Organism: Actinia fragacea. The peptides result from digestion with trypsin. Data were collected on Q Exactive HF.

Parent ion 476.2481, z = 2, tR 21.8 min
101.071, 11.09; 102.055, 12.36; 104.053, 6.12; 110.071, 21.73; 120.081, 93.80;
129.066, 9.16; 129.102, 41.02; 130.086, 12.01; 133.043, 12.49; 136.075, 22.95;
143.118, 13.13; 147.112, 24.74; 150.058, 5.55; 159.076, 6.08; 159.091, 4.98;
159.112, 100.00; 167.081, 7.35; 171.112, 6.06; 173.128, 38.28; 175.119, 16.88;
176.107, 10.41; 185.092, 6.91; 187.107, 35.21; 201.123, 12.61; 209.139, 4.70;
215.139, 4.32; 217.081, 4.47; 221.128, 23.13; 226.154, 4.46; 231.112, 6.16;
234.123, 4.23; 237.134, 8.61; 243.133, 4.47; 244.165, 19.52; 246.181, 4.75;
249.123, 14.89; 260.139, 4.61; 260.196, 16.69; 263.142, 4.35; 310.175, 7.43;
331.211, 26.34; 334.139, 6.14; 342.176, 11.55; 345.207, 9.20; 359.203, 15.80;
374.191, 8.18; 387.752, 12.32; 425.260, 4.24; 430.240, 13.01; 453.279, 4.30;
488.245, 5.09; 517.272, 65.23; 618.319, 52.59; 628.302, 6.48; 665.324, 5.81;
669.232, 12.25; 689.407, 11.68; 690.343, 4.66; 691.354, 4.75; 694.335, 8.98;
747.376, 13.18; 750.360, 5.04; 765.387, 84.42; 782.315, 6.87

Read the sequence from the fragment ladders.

At charge 2+, a precursor m/z of 476.2481 gives a neutral mass of 950.482 Da.

y series read C-terminus first; origin at water plus a proton (19.018):
y1 175.119: +156.101 = R
y3 359.203: +184.084 = a mass that would fit P + S
y4 430.240: +71.037 = A
y5 517.272: +87.032 = S
y6 618.319: +101.047 = T
y7 765.387: +147.068 = F
Between the last y ion and the whole peptide (MH+): 186.10 = a mass that would fit S + V

Series: b; read from: N-terminus; start: a proton (1.007):
b2 187.107: +186.100 = a mass that would fit S + V
b(n) 690.343: +503.236 = an open gap
Delta mass, final b ion to full peptide (MH+ minus water): 243.14 = a mass that would fit D + K, or R + S

Given the precursor mass, the b ion at 690.343 and the y ion at 359.203 break bonds that are 97.05 apart: P
Given the precursor mass, the b ion at 690.343 and the y ion at 175.119 break bonds that are 87.03 apart: S

What the steps support is (186.100 Da)FTSAPSR; they leave the rest open.

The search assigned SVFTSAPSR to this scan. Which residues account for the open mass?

- SV: calculated 186.100, observed 186.100
Total: 950.482 Da calculated, 950.482 Da from the precursor.

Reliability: 99%
Assigned peaks:
120.081 → F immonium
159.076 → int SA
159.112 → a2+
167.081 → int PS-H2O
175.119 → y1+
185.092 → int PS
187.107 → b2+
221.128 → int FT-CO
231.112 → int FT-H2O
249.123 → int FT
342.176 → y3-NH3+
359.203 → y3+
374.191 → y7-H2O++
430.240 → y4+
517.272 → y5+
618.319 → y6+
690.343 → b7+
747.376 → y7-H2O+
765.387 → y7+